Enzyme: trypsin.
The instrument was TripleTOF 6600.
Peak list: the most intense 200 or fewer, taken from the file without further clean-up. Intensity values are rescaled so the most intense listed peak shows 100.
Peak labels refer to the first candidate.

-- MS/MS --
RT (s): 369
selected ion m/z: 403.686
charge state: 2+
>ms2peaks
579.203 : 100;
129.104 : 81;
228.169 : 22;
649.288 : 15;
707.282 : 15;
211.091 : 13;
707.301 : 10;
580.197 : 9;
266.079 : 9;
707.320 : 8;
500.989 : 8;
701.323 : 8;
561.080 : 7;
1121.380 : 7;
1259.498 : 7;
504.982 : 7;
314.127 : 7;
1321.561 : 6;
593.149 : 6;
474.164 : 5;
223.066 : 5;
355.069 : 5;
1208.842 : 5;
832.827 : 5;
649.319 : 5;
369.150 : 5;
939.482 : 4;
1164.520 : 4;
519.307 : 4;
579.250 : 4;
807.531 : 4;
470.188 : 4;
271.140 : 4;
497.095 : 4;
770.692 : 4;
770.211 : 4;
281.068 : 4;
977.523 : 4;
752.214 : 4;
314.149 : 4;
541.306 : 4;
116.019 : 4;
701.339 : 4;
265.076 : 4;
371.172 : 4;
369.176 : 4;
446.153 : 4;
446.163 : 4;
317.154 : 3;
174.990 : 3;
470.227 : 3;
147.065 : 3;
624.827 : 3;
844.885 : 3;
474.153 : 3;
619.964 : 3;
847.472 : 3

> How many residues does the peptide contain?
Length: 7 residues.

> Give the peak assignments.
266.08 y2+, 579.20 y5+, 707.30 y6+, 228.17 b2+, 701.32 b6+, 474.16 PSEC[+57.0215] internal

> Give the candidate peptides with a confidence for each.
VKPSEC[+57.0215]S [very likely, 85%]; else other [long shot, 15%]

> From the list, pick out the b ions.
b2 and b6.

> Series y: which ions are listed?
y2, y5 and y6.

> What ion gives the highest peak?
The ion observed at m/z 579.203 is y5+. It represents the last 5 residues (PSECS), charge 1+.

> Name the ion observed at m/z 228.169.
The peak at m/z 228.169 comes from b2+, that is, the first 2 residues (VK), charge 1+.